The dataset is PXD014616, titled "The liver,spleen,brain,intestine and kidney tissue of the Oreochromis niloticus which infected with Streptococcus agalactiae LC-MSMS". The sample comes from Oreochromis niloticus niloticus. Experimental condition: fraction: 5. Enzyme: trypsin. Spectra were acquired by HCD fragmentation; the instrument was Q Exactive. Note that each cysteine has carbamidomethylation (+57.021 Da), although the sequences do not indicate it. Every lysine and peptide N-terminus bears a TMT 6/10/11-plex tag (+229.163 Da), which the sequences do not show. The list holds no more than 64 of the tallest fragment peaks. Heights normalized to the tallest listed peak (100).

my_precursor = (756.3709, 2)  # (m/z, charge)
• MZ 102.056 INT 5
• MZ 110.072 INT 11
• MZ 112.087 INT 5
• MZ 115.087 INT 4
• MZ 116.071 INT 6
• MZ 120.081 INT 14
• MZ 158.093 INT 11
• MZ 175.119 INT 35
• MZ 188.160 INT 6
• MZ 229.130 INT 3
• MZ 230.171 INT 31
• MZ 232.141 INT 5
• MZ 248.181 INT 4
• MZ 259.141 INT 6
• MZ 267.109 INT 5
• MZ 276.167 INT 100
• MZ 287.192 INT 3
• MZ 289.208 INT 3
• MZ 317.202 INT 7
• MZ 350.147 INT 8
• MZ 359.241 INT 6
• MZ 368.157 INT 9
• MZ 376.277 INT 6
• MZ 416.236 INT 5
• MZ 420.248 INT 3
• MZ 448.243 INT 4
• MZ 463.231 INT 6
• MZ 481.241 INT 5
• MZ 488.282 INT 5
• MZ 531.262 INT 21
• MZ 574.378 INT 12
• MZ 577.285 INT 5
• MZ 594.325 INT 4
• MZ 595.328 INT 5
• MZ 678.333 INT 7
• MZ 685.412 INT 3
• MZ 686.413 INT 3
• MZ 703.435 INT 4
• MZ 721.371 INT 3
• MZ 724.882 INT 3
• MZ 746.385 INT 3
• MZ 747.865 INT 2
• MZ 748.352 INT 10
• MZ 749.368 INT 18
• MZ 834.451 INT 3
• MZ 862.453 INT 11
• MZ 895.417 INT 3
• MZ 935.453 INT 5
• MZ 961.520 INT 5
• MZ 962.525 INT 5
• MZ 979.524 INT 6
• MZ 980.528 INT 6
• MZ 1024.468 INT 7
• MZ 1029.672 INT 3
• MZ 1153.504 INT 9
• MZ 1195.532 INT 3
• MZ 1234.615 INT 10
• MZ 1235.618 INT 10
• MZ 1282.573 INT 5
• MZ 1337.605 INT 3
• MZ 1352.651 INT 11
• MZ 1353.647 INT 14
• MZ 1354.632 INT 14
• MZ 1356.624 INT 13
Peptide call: SMEGNFEEIAR
Chance of being right: 99%
Competing matches: none
Mods: only the fixed ones
Formula: C61[13C]4H103N16[15N]O22S
Mass error: -1.1 ppm
Bond coverage: 8 of 10
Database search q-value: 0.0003
Organism: Oreochromis niloticus
Residues the ladder does not order: G4-N5, I9-A10
Peaks accounted for: 175.119: y1 | 230.171: intact tag | 120.081: imm F | 158.093: y1-NH3 | 748.352: b5 | 1153.504: b8 | 317.202: b1 | 1024.468: b7 | 359.241: y3 | 112.087: imm R-NH3 | 577.285: b3 | 102.056: imm E | 488.282: y4 | 935.453: y8 | 448.243: b2 | 229.130: y2-NH3 | 1195.532: y10 | 895.417: b6 | 289.208: a1 | 420.248: a2 | 746.385: y6-H2O | 747.865: prec-NH3++